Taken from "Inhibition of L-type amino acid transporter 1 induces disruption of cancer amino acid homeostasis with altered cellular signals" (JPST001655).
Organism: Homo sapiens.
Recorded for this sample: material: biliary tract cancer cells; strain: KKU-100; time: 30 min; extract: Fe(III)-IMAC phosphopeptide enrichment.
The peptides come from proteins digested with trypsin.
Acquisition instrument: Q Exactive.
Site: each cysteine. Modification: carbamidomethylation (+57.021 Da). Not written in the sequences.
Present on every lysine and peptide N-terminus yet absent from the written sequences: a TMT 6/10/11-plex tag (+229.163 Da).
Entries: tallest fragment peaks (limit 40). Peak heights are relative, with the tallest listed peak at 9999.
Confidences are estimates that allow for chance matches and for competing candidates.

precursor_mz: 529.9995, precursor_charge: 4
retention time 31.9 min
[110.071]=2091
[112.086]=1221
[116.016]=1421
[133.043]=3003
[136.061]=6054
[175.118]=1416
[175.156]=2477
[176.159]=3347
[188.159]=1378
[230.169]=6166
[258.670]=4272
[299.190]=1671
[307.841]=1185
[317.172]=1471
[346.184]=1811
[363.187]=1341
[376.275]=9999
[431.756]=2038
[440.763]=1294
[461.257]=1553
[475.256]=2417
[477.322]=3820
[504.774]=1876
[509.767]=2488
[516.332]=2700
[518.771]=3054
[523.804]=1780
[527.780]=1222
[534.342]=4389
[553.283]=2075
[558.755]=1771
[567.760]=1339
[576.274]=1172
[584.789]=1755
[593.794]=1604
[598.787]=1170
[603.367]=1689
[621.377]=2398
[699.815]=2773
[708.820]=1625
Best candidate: S[Phospho]VHREESCSDSGTK
Conf.: 0.98
PTMs: phosphorylation on S1
Theoretical neutral mass: 2115.9662 Da
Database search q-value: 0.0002
Protein match: Calmodulin-regulated spectrin-associated protein 1 (CAMSAP1, Q5T5Y3)
Protein positions: 1372-1385
Observed mass: 2115.969 Da
Stretches of unproven order: S1-S7, C8-D10
Fragment ions:
y1 376.275
y2 477.322
y3 534.342
y4 621.377
b7++ 567.760
y3-H2O 516.332
y3-H2O++ 258.670
y4-H2O 603.367
b6-H3PO4++ 475.256
b7-H3PO4++ 518.771
b7-H2O++ 558.755
b8-H3PO4++ 598.787
b10-H3PO4++ 699.815
Imm-H 110.071
Imm-R-NH3 112.086
Imm-C(cam) 133.043
cleaved tag 230.169